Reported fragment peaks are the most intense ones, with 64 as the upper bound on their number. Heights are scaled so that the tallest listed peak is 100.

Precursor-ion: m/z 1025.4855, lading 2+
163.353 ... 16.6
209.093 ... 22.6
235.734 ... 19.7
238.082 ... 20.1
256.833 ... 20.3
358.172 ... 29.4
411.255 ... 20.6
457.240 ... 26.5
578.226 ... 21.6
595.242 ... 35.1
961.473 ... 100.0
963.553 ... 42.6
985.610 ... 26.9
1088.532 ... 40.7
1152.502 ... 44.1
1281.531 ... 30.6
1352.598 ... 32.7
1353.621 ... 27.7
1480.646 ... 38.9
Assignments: {"y9": 1152.502, "y12": 1480.646, "y4": 595.242, "y11": 1352.598, "y10": 1281.531, "b3": 358.172, "b4": 457.240}
Best hit: NKDVLQAETSQQLC(+57.02)C(+57.02)QK
Certainty: 90%
Modified residues: carbamidomethylation on C14 and carbamidomethylation on C15
Calculated mass: 2048.9619 Da
Intensity explained: 38%
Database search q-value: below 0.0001
Source protein: Sorting nexin-6 (SNX6, Q9UNH7)
Position in protein: 334-350
Residues the ladder does not order: N1-D3, T9-L13, C14-K17

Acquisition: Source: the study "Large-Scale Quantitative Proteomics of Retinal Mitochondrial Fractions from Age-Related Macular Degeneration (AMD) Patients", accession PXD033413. The biological source of the sample is Homo sapiens. Conditions of this sample: material: retinal pigment epithelium, organelle-enriched fraction; clinical group: early AMD (Minnesota Grading System stage 2). Proteolysis was carried out with trypsin. Instrument of acquisition: Orbitrap Fusion Lumos.